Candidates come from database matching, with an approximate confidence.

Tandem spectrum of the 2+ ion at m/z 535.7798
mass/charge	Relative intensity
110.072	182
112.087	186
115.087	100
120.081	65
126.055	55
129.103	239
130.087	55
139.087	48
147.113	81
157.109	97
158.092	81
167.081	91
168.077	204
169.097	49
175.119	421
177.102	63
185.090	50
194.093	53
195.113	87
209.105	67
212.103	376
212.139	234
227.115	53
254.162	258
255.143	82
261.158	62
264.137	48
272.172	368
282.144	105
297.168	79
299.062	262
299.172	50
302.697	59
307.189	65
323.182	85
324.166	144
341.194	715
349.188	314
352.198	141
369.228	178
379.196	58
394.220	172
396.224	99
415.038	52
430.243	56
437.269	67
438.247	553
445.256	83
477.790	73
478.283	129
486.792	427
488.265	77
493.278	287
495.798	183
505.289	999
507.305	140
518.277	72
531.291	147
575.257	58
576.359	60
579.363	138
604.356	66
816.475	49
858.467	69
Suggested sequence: RPAS(ph)PLPPR
ID confidence: 0.99
Elemental formula: C44H76N15O14P
Matched intensity: 27%
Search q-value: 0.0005
Species: Neurospora crassa
Observed mass: 1069.545 Da
Order taken from the database: R1-P2, A3-S4, P5-L6
Marked peaks: [(112.09, "imm R-NH3"), (157.11, "y1-H2O"), (158.09, "y1-NH3"), (175.12, "y1"), (254.16, "b2"), (255.14, "y2-NH3"), (272.17, "y2"), (307.19, "b3-H2O"), (352.20, "y3-NH3"), (369.23, "y3"), (394.22, "b4-H3PO4"), (486.79, "p-H3PO4++"), (579.36, "y5"), (604.36, "b6-H3PO4"), (816.48, "y8-H3PO4")]

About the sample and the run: organism=Neurospora crassa. The sample: strain: FGSC 2489; genotype: wild type; medium: Vogel's salts, pre-grown on 2% sucrose; treatment: glucomannodextrins; dose: 2 mM; time: 2 minute; extract: IMAC phosphopeptide enrichment. Digested with trypsin. Data acquired on Q Exactive.